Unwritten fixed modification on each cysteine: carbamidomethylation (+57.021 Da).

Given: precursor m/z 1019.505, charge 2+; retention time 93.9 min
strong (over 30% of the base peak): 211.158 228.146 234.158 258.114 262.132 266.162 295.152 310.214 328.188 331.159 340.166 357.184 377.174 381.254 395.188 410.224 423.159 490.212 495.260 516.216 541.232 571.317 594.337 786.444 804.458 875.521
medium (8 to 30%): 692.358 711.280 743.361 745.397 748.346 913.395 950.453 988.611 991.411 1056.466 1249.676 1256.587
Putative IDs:
* NLEDSMVNFLAPLVFNSK	about even, 60%
Measured neutral mass: 2036.995 Da
Peaks accounted for: 495.26 = y4 | 804.46 = y7 | 357.18 = b3 | 310.21 = int(PLV) | 331.16 = y3-NH3 | 541.23 = b5-H2O | 786.44 = y7-H2O | 1249.68 = y11

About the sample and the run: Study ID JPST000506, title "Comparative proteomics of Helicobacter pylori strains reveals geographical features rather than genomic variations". The sample: organism: Helicobacter pylori. Digest: trypsin.